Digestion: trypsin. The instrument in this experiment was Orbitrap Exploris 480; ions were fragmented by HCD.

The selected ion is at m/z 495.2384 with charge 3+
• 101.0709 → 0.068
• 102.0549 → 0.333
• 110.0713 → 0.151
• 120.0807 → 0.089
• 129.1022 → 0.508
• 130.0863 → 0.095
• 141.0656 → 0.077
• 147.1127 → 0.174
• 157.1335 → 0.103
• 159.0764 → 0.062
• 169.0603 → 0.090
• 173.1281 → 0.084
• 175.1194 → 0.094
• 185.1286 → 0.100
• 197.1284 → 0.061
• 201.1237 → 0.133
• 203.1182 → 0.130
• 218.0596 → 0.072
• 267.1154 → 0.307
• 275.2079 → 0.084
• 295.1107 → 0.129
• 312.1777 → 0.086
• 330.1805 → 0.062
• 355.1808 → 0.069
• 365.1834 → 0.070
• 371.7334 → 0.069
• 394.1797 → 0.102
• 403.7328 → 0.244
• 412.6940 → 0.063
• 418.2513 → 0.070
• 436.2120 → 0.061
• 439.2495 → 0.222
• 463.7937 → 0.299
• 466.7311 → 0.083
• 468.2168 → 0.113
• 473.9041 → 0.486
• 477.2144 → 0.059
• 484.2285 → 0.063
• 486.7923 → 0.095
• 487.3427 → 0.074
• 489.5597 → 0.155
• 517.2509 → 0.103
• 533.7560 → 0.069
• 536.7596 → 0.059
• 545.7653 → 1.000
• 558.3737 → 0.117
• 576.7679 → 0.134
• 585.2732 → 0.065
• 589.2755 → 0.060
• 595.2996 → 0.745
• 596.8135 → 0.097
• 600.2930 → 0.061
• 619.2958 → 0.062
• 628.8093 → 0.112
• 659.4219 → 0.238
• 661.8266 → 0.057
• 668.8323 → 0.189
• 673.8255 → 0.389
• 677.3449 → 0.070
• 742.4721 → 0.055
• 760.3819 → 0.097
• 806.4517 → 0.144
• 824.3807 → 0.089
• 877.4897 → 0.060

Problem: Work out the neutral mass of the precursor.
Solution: 1482.693 Da, i.e. (m/z − 1.00728) × 3.

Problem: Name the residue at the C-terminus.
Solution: R, arginine.

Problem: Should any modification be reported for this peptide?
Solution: Yes, list oxidation on M1.

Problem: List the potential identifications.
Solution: M(ox)FVGTAAQEDRSR (very high, 99%)

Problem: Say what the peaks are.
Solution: 101.07 Q immonium, 102.05 E immonium, 120.08 F immonium, 175.12 y1+, 267.12 a2+, 295.11 b2+, 330.18 b3-CH4SO+, 394.18 b3+, 418.25 y3+, 466.73 y8++, 473.90 prec-CH4SO+++, 489.56 prec-NH3+++, 517.25 y9++, 536.76 y10-H2O++, 545.77 y10++, 595.30 y11++, 668.83 y12++
Another precursor seems to contribute: LAM(ox)TAAIRK, 2+, precursor 495.79. Ions: 147.11 y1+, 185.13 b2+, 558.37 y5+, 659.42 y6+, 806.45 y7+, 877.49 y8+